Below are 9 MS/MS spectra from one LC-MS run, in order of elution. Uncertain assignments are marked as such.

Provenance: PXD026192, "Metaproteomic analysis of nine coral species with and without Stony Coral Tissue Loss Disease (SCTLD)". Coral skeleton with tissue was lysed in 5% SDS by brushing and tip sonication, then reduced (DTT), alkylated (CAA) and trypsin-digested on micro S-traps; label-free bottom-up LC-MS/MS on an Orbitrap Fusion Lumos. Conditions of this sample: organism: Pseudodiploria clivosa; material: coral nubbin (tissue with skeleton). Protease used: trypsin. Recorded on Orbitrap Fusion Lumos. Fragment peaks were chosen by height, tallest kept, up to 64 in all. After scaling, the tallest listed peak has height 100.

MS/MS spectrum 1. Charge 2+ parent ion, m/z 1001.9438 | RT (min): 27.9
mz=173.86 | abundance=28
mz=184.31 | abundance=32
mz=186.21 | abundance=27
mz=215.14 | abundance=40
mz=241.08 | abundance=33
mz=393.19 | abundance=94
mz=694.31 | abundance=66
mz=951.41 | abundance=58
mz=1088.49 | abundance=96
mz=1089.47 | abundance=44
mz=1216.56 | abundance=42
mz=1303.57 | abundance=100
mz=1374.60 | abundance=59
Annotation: y_11 at 1303.57, y_9 at 1088.49, y_3 at 393.19, y_6 at 694.31, y_12 at 1374.60, y_8 at 951.41, y_10 at 1216.56, a_2 at 215.14
Match: ELEEQASQHEQSVN[+0.9840]SMR
Confidence: strong, 90%
Other candidates: none found
Calculated mass: 2001.8698 Da; Explained intensity: 77%

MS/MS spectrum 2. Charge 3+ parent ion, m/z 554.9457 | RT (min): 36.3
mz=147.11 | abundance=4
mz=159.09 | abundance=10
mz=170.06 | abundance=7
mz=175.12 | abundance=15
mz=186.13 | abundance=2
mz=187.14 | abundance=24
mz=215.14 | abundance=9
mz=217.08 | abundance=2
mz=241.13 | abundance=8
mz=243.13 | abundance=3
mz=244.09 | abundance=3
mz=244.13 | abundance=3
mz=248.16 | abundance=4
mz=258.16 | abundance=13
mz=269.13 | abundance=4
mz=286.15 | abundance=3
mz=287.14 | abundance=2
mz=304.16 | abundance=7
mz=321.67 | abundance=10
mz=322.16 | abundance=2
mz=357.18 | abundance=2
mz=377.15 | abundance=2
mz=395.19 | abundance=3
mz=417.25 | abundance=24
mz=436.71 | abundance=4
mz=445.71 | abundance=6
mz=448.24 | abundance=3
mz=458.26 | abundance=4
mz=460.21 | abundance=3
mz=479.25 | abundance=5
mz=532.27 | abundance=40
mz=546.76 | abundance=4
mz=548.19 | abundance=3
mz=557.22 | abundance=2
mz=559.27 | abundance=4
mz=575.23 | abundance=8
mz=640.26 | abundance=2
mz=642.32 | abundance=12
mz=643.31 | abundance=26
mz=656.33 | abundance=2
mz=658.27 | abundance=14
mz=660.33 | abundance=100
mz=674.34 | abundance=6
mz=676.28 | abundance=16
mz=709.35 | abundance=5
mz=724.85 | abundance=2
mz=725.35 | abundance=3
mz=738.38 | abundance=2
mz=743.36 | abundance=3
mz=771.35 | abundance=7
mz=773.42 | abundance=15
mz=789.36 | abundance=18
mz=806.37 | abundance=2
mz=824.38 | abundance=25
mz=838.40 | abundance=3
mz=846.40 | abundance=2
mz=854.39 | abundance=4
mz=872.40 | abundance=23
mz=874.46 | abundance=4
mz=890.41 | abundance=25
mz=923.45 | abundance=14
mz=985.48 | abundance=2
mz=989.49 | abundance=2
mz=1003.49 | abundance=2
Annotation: y_6 at 660.33, y_6-NH3 at 643.31, b_8 at 890.41, int(TI-CO) at 187.14, b_8-H2O at 872.40, b_7 at 789.36, y_7 at 773.42, y_6-H2O at 642.32, y_6-H2O²⁺ at 321.67, int(TI) at 215.14, b_7-H2O at 771.35, b_6 at 674.34, y_13-H2O²⁺ at 709.35, b_5-H2O at 559.27, y_8 at 874.46, b_6-H2O at 656.33, b_9 at 1003.49, b_9-H2O at 985.48, int(DT) at 217.08, y_6-NH3²⁺ at 322.16, y_9 at 989.49
Match: NLAMFPDTIPRVDSS
Confidence: strong, 85%
Other candidates: none found
Calculated mass: 1661.8083 Da; Explained intensity: 51%

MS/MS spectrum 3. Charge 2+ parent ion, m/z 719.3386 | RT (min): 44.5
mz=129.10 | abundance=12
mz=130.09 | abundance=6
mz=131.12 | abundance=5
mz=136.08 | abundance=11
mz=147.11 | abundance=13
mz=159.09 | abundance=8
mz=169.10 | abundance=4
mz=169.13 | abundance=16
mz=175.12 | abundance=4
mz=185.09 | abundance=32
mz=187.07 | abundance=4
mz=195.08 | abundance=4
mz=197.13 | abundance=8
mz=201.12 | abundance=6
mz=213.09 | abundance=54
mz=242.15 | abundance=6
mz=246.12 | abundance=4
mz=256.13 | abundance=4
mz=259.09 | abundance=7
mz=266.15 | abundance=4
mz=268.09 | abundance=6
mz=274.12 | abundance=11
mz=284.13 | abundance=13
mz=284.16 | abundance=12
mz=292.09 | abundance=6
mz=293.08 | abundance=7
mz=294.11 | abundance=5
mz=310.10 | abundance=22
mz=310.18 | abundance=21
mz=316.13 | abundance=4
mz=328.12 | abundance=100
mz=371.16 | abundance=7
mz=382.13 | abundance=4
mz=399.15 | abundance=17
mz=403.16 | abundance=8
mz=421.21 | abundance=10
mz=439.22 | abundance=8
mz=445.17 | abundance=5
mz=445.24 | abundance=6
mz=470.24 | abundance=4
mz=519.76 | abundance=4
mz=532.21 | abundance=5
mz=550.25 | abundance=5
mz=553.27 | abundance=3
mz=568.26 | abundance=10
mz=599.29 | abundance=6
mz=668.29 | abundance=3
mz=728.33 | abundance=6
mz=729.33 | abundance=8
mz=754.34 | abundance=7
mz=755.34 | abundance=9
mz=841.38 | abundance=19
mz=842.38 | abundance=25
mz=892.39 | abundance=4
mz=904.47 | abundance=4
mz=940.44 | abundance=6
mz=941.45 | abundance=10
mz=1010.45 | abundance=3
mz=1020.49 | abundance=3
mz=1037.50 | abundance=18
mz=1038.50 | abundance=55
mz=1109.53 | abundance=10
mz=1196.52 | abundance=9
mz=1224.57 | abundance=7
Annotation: y_2 at 310.18, y_1 at 147.11, y_1-H2O at 129.10, Y immonium at 136.08, y_9 at 1196.52, W immonium at 159.09, y_1-NH3 at 130.09, b_2 at 242.15, y_5 at 668.29, y_8 at 1010.45, y_4 at 553.27
Match: LQWNN[+0.9840]LN[+0.9840]QDYK
Confidence: very weak, 35%
Other candidates: LQWN[+0.9840]NLN[+0.9840]QDYK [very weak, 35%]; LQWN[+0.9840]N[+0.9840]LNQDYK [very weak, 5%]
The peaks do not settle the modification site.

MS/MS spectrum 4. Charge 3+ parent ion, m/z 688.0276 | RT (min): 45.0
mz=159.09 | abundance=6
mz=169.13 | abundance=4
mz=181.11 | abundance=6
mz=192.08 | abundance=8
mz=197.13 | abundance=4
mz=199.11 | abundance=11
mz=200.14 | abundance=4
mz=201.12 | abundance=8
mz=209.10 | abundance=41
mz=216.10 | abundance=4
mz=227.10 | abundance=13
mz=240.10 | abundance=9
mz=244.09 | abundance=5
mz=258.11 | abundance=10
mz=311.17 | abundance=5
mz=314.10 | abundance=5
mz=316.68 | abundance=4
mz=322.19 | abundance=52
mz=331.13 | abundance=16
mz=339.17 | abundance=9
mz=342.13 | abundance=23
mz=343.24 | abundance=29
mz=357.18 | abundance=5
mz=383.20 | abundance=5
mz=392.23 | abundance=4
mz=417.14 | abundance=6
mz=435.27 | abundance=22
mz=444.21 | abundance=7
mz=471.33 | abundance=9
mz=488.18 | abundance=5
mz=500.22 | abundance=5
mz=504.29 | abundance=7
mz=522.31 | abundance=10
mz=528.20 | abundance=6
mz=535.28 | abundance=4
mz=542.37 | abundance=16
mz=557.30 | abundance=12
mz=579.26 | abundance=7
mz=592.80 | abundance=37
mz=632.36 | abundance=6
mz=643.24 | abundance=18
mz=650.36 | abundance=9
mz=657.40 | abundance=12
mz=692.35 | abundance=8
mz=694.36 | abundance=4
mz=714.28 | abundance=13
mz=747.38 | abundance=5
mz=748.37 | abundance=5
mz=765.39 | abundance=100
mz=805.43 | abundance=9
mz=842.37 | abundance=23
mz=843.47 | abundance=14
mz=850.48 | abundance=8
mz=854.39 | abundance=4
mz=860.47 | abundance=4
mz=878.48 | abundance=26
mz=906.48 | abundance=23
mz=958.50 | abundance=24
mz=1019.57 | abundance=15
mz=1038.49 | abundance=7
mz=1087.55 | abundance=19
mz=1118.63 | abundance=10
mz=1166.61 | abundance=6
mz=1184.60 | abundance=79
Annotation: none
Match: not identified

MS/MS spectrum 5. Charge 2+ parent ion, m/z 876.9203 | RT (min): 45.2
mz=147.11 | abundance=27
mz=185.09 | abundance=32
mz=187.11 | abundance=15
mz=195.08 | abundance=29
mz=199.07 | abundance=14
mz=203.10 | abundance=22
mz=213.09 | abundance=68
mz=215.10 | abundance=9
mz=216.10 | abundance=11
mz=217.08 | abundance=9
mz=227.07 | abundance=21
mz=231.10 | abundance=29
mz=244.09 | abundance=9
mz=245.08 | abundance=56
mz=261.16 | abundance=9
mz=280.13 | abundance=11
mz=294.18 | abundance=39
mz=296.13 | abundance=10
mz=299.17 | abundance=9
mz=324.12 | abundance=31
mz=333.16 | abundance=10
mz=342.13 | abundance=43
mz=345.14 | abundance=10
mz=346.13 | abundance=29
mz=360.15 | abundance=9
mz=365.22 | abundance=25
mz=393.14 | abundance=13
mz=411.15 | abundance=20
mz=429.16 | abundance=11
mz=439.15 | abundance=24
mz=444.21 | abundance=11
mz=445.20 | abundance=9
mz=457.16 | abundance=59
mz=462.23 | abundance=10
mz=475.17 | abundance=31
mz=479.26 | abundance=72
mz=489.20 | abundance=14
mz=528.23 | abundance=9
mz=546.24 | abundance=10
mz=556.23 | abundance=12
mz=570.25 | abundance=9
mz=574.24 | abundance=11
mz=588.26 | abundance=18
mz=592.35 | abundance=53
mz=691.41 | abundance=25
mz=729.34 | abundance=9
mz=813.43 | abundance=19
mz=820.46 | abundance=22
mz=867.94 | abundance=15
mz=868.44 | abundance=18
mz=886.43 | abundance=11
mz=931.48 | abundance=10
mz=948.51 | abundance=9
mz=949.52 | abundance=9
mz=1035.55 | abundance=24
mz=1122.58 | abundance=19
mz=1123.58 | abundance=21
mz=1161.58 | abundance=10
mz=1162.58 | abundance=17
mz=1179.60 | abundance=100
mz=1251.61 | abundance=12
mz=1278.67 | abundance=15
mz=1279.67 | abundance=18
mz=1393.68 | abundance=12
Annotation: y_11 at 1179.60, y_4 at 479.26, b_2-H2O at 213.09, b_4-H2O at 457.16, int(EN[+0.9840]) at 245.08, y_5 at 592.35, b_3-H2O at 342.13, y_2 at 294.18, b_4 at 475.17, b_2 at 231.10, int(TEN[+0.9840]) at 346.13, y_1 at 147.11, y_3 at 365.22, y_6 at 691.41, y_9 at 1035.55, y_7 at 820.46, a_2 at 203.10, y_10 iso1 at 1123.58, int(EN[+0.9840]-H2O) at 227.07, y_10 at 1122.58, y_12 iso1 at 1279.67, y_11-NH3 at 1162.58, int(N[+0.9840]V-CO) at 187.11, y_12 at 1278.67, b_5-H2O at 556.23, int(SQ) at 216.10, int(SQEV) at 444.21, b_5 at 574.24, y_4-NH3 at 462.23, int(NAF) at 333.16, int(SQE) at 345.14, a_5 at 546.24, y_8 iso1 at 949.52, y_8 at 948.51, int(N[+0.9840]V) at 215.10, int(EN[+0.9840]-CO) at 217.08, int(INA) at 299.17
Match: ETEN[+0.9840]VGSSQEVINAFK
Confidence: very strong, 99%
Other candidates: none found
Calculated mass: 1751.8214 Da; Explained intensity: 71%

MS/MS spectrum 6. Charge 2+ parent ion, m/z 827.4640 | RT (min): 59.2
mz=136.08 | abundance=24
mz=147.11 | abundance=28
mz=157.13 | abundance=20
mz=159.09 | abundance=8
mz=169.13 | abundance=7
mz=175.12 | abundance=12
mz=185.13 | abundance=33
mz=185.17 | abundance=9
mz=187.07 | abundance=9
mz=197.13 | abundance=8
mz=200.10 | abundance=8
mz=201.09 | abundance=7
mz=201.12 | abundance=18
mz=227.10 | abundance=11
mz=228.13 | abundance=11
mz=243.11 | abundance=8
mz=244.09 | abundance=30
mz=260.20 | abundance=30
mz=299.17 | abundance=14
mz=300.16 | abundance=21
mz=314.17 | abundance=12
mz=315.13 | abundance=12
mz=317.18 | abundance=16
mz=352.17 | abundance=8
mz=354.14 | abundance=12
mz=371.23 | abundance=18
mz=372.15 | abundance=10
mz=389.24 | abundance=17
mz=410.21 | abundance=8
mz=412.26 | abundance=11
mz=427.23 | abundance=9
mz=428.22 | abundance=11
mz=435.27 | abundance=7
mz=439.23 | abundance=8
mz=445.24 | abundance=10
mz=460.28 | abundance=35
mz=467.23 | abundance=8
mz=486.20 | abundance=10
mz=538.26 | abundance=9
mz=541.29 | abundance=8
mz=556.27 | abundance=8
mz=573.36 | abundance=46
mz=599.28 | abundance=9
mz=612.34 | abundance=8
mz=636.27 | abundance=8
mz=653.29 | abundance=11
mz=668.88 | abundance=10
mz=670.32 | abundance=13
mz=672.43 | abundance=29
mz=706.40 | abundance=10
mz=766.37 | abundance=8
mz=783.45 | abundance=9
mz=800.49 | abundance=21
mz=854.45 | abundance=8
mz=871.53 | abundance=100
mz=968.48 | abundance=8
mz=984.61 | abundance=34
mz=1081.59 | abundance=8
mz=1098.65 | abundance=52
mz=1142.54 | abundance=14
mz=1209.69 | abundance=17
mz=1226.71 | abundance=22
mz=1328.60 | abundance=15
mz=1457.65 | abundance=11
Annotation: y_8 at 871.53, y_10 at 1098.65, y_5 at 573.36, y_4 at 460.28, y_9 at 984.61, b_2 at 185.13, y_2 at 260.20, int(N[+0.9840]Q) at 244.09, y_6 at 672.43, y_1 at 147.11, y_11 at 1226.71, b_3 at 300.16, y_7 at 800.49, a_2 at 157.13, y_3-H2O at 371.23, y_11-NH3 at 1209.69, y_3 at 389.24, int(NIA) at 299.17, b_6 at 670.32, int(AN[+0.9840]Q) at 315.13, int(LAE) at 314.17, int(NI) at 228.13, b_4 at 428.22, b_6-NH3 at 653.29, int(IAQV) at 412.26, int(N[+0.9840]QQN) at 486.20, y_12-H2O²⁺ at 668.88, int(N[+0.9840]QQ) at 372.15, int(AN[+0.9840]) at 187.07, b_5-H2O at 538.26, int(QNIA) at 427.23, int(QN) at 243.11, int(AQ) at 200.10, b_7-NH3 at 766.37, b_5 at 556.27, b_4-H2O at 410.21, int(AE) at 201.09
Match: LAN[+0.9840]QQNIAQVLAELK
Confidence: strong, 95%
Other candidates: LANQ[+0.9840]QNIAQVLAELK [very weak, 5%]
The peaks do not settle the modification site.
Calculated mass: 1652.9097 Da; Explained intensity: 73%

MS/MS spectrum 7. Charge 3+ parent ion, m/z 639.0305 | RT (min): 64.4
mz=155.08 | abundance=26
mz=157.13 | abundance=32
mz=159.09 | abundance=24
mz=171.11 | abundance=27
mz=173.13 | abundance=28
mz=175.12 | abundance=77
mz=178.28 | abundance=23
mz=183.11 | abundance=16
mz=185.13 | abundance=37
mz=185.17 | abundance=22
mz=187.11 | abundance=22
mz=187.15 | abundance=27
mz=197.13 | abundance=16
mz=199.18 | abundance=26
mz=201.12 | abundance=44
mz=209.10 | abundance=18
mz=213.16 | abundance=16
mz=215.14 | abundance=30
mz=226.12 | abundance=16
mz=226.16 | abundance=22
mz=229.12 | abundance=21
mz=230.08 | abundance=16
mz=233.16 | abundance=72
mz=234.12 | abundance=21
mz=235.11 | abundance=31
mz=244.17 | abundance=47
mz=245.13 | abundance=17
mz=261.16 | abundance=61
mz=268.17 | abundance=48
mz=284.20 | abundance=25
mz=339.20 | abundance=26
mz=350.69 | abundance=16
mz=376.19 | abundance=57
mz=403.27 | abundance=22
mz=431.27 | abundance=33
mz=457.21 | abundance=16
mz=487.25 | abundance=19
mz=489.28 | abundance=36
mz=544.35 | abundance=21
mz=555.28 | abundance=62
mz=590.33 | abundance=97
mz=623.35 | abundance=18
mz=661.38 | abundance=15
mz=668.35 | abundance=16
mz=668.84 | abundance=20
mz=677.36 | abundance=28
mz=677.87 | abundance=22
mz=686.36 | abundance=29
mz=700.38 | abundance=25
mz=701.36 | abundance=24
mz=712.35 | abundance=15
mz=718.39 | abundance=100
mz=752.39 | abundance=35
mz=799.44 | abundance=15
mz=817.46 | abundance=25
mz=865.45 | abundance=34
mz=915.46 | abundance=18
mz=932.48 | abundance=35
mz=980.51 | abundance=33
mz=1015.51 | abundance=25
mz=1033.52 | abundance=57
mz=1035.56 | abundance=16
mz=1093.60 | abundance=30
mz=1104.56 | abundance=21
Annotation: none
Match: no confident match

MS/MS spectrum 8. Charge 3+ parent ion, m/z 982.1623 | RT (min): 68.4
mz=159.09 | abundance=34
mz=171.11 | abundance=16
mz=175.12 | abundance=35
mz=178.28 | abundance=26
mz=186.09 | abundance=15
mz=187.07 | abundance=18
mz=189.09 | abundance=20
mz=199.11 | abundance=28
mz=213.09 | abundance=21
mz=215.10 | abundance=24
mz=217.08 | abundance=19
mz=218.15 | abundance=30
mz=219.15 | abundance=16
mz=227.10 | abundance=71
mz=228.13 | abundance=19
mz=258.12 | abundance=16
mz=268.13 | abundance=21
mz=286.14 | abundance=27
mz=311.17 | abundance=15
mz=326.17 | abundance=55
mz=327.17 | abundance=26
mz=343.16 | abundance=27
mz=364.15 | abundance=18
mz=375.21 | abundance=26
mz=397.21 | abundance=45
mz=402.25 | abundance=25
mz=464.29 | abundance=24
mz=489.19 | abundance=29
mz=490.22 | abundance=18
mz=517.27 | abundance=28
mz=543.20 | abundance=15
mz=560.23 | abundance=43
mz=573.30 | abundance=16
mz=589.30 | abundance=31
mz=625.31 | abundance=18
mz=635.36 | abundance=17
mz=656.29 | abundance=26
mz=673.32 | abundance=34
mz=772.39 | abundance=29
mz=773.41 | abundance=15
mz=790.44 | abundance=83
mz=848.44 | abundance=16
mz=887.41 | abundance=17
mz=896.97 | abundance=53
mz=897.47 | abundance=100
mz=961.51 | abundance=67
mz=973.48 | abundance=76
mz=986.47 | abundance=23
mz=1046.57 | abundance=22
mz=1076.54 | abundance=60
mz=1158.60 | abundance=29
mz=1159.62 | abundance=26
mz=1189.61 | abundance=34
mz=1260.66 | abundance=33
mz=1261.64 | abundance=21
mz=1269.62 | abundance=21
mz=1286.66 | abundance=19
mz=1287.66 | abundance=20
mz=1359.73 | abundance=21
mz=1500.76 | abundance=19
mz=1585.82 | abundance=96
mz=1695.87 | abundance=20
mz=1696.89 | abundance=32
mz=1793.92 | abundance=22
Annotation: none
Match: no reliable match

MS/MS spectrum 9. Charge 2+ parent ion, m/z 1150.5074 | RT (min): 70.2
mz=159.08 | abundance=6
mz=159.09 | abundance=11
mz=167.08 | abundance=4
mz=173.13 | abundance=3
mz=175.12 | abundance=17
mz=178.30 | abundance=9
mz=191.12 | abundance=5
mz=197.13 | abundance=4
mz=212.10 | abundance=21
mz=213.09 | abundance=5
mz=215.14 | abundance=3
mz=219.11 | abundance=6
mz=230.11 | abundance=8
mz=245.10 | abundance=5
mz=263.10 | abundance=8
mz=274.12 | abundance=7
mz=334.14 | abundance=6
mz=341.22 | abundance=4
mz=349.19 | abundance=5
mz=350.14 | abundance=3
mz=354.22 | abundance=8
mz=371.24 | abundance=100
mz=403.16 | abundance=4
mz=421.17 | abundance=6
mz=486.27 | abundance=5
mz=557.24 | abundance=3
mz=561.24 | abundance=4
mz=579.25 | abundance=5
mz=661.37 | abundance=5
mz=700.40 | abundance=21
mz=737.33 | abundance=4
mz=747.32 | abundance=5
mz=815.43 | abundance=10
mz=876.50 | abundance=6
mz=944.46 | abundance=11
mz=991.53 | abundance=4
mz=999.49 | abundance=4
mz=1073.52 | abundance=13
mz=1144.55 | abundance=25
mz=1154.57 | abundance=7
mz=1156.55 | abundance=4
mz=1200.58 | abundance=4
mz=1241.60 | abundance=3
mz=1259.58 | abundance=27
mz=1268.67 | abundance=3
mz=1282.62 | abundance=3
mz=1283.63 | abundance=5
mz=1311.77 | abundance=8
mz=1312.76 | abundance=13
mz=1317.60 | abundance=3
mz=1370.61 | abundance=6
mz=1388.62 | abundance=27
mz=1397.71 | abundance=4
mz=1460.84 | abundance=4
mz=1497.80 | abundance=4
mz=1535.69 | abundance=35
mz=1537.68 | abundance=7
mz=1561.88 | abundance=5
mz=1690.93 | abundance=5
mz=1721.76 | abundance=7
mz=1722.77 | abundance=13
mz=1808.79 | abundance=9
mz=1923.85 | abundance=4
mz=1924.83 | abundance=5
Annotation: y_3 at 371.24, y_13 at 1535.69, y_11 at 1259.58, y_12 at 1388.62, y_10 at 1144.55, y_6 at 700.40, b_3-H2O at 212.10, y_1 at 175.12, y_14 iso1 at 1722.77, y_9 at 1073.52, y_8 at 944.46, W immonium at 159.09, y_7 at 815.43, y_15 at 1808.79, int(FN[+0.9840]) at 263.10, b_3 at 230.11, y_3-NH3 at 354.22, y_14 at 1721.76, int(SW) at 274.12, int(SAFN[+0.9840]) at 421.17, y_12-H2O at 1370.61, int(AF) at 219.11, b_2 at 159.08, int(AFN[+0.9840]) at 334.14, b_6 at 579.25, int(AF-CO) at 191.12, int(DP) at 213.09, y_4 at 486.27, int(PV) at 197.13, int(FN[+0.9840]S) at 350.14, int(LT) at 215.14
Match: ASAFN[+0.9840]SWFEN[+0.9840]AEEDLTDPVR
Confidence: very strong, 98%
Other candidates: none found
Calculated mass: 2298.9917 Da; Explained intensity: 73%